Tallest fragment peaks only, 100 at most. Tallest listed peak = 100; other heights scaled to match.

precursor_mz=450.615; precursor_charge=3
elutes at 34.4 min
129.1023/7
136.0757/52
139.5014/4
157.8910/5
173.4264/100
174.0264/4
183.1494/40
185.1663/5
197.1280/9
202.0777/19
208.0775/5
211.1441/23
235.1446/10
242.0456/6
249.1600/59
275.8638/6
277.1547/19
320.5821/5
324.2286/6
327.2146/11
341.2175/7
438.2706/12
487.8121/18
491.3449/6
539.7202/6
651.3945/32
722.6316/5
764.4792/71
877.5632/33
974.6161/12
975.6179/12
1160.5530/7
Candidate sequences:
* LYVPLIGRPPPK: very high
Monoisotopic mass: 1348.8231 Da
Share of listed intensity explained: 69%
Backbone bonds with an ion: 7 of 11
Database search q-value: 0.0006
Observed mass: 1348.823 Da
Annotated peaks: y_1-H2O+ = 129.10 | Y immonium = 136.08 | internal PL-CO = 183.15 | internal VP = 197.13 | internal PL = 211.14 | a_2+ = 249.16 | b_2+ = 277.15 | internal PLI = 324.23 | internal IGR = 327.21 | y_3+ = 341.22 | y_4+ = 438.27 | y_9++ = 487.81 | y_6+ = 651.39 | y_7+ = 764.48 | y_8+ = 877.56 | y_9+ = 974.62 | y_9+ isotope = 975.62

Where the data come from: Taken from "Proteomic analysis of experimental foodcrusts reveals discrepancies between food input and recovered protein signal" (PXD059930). Proteins were subjected to digestion with trypsin. Fragmentation by HCD; spectra measured on Orbitrap Fusion.